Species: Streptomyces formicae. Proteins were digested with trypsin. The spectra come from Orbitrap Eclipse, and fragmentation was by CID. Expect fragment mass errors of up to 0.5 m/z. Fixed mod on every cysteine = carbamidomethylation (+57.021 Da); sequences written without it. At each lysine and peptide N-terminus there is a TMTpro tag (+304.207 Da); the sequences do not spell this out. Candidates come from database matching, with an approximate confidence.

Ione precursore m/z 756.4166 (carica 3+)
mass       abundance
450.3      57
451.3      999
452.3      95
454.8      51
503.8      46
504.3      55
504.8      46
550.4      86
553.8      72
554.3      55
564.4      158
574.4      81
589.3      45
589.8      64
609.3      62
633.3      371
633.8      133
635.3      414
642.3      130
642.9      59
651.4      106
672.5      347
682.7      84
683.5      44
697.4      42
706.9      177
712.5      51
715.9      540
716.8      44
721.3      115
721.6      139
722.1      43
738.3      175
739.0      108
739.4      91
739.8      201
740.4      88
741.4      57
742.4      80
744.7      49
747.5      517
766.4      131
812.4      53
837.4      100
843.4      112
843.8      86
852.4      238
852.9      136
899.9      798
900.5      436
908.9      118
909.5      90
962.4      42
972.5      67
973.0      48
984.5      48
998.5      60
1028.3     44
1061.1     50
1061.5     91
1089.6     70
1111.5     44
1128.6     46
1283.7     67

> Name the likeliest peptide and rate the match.
VAVSYGTETAFADSLK - 99%

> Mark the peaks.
{"y1": 451.3, "y1+i": 452.3, "y2": 564.4, "b3": 574.4, "b10-18(2+)": 633.3, "b10(2+)": 642.3, "y3": 651.4, "b11-18(2+)": 706.9, "b11(2+)": 715.9, "b12-18(2+)": 742.4, "y4": 766.4, "y5": 837.4, "b14-18(2+)": 843.4, "b14(2+)": 852.4, "b15-18(2+)": 899.9, "b15(2+)": 908.9, "y6": 984.5, "b8": 1111.5, "b10": 1283.7}

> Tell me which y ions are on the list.
y1, y2, y3, y4, y5 and y6.